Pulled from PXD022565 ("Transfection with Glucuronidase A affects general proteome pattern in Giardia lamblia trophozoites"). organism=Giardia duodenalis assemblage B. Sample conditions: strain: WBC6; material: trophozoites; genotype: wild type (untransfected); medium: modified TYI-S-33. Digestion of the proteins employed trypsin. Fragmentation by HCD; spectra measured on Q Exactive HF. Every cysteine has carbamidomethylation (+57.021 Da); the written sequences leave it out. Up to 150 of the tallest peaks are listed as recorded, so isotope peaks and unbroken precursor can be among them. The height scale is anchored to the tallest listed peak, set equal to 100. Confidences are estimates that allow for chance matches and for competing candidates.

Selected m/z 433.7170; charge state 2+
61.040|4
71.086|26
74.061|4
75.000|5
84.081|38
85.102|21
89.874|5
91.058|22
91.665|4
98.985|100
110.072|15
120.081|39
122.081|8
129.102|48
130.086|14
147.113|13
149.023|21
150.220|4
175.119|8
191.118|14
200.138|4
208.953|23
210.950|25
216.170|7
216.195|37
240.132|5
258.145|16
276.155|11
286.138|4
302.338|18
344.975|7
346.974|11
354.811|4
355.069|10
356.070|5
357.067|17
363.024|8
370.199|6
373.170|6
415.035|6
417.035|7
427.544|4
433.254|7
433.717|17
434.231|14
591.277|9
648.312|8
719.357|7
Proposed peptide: FAKEDEK
Conf.: 0.98
Mods: none; Formula: C38H59N9O14; Error: +1.5 ppm; Intensity explained: 32%; Order not fixed by the main ion series: A2-D5
Labelled peaks:
| m/z | ion |
|---|---|
| 84.081 | Imm-K-NH3 |
| 120.081 | Imm-F |
| 129.102 | y1-H2O |
| 130.086 | y1-NH3 |
| 147.113 | y1 |
| 191.118 | a2 |
| 258.145 | y2-H2O |
| 276.155 | y2 |
| 373.170 | y3-H2O |
| 433.717 | p++ |
| 591.277 | b5 |
| 719.357 | y6 |